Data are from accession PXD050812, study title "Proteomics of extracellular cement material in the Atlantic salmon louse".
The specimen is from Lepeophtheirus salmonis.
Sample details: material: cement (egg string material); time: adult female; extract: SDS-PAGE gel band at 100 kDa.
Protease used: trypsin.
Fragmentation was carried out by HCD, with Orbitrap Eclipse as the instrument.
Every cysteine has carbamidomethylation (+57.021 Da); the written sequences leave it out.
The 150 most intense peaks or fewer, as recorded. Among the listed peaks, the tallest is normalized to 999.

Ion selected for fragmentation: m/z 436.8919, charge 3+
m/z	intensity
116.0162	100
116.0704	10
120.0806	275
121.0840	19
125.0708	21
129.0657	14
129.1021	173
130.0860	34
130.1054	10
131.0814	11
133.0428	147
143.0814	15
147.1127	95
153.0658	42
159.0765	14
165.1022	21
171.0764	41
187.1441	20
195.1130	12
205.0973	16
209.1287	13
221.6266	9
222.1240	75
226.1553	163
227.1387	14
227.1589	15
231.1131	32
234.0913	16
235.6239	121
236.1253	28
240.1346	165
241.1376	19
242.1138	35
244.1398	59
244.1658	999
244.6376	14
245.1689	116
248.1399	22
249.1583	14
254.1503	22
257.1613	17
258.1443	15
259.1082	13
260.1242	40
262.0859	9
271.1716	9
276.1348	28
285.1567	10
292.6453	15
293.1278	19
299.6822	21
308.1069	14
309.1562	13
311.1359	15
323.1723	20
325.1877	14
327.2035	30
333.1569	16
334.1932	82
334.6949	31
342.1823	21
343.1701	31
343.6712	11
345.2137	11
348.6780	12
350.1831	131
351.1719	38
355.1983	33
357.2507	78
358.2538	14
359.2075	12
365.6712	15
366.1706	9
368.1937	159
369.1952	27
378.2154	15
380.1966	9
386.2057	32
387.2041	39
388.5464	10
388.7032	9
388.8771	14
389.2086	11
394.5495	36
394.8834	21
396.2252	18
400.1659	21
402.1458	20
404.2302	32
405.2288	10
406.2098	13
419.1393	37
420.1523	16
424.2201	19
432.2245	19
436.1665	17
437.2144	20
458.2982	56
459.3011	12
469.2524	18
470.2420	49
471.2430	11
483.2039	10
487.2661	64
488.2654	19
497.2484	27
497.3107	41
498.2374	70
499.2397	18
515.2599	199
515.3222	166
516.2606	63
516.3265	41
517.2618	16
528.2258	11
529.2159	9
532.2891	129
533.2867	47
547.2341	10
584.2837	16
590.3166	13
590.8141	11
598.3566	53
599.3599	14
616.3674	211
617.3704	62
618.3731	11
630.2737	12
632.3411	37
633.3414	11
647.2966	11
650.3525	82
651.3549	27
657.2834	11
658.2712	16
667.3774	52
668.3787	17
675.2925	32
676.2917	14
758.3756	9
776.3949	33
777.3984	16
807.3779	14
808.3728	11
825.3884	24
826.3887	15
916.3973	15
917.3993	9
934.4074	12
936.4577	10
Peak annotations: immonium F 120.0806 | immonium F M+1 121.0840 | y_1-H2O 129.1021 | y_1-NH3 130.0860 | y_1-H2O M+1 130.1054 | int TG-CO 131.0814 | immonium C(cam) 133.0428 | y_1 147.1127 | int TG 159.0765 | y_2-H2O 226.1553 | y_2-NH3 227.1387 | y_2-H2O M+1 227.1589 | int CT-CO 234.0913 | b_2-H2O 240.1346 | b_2-H2O M+1 241.1376 | int TGT-H2O 242.1138 | y_2 244.1658 | y_2 M+1 245.1689 | int QF-CO 248.1399 | y_5-H2O^2 249.1583 | int KQ 257.1613 | b_2 258.1443 | int TGT 260.1242 | int CT 262.0859 | int QF 276.1348 | y_6-H2O^2 299.6822 | int FC 308.1069 | y_3 357.2507 | y_3 M+1 358.2538 | b_3-H2O 368.1937 | b_3-H2O M+1 369.1952 | y_7-NH3^2 380.1966 | b_3 386.2057 | y_7^2 388.7032 | int KQF 404.2302 | int CTGT 420.1523 | int QFC 436.1665 | y_4 458.2982 | y_4 M+1 459.3011 | y_5-H2O 497.3107 | b_4-H2O 515.2599 | y_5 515.3222 | b_4-H2O M+1 516.2606 | y_5 M+1 516.3265 | b_4-H2O M+2 517.2618 | y_10^2 590.3166 | y_10^2 M+1 590.8141 | y_6-H2O 598.3566 | y_6-H2O M+1 599.3599 | y_6 616.3674 | y_6 M+1 617.3704 | y_6 M+2 618.3731 | b_5-H2O 675.2925 | b_5-H2O M+1 676.2917 | y_7-H2O 758.3756 | y_7 776.3949 | y_7 M+1 777.3984 | b_8-H2O 934.4074
Call: EKQFCTGTIPK (near certain)
Modified residues: only the fixed ones
Calculated monoisotopic mass: 1307.6544 Da
Precursor mass error: -0.4 ppm
Intensity explained: 61%
Order not fixed by the main ion series: none